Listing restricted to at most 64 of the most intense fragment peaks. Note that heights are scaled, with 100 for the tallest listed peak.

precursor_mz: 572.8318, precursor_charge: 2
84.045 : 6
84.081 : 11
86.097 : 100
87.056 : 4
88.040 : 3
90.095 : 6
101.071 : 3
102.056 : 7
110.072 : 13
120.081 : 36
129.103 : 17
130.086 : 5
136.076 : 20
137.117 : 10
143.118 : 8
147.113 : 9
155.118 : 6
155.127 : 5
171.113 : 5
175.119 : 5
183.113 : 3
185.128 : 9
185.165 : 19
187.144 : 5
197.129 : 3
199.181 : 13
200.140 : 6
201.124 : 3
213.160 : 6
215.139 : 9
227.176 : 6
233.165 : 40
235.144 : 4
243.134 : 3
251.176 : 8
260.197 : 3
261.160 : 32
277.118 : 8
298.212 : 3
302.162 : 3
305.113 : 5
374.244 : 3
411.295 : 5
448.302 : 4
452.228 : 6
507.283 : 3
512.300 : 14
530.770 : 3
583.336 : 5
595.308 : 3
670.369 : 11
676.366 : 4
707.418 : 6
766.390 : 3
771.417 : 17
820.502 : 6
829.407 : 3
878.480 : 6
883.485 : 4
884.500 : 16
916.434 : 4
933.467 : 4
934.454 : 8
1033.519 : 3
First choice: LFLTSAPLM[+15.9949]K[+8.0142] 99%
PTMs: oxidation on M9 and a heavy SILAC label on K10; Chemical formula: C47[13C]6H89N9[15N]2O14S; Calculated mass: 1143.6453 Da; Precursor error: +3.3 ppm; Bonds covered: 7 of 9; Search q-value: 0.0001; Protein match: Rho-type guanine nucleotide exchange factor, isoform F (RtGEF, A8DZ19); Position in protein: 150-159
Annotation: y1 = 155.127, y2 = 302.162, y4 = 512.300, y5 = 583.336, y6 = 670.369, y7 = 771.417, y8 = 884.500, b2 = 261.160, b3 = 374.244, y1-H2O = 137.117, y4-CH4SO = 448.302, y7-CH4SO = 707.418, y8-CH4SO = 820.502, y9-H2O++ = 507.283, a2 = 233.165, internal-LT-CO = 187.144, internal-LT-H2O = 197.129, internal-LT = 215.139, L/I immonium = 86.097, F immonium = 120.081

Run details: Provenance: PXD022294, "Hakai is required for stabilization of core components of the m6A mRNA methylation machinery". The biological material was derived from Drosophila melanogaster. Sample details: strain: S2R+; material: cells; silac mix: Hakai knockdown (heavy) vs lacZ control knockdown (light), forward. enzyme=trypsin. Peptides were fragmented with HCD and the spectra were recorded on Q Exactive Plus.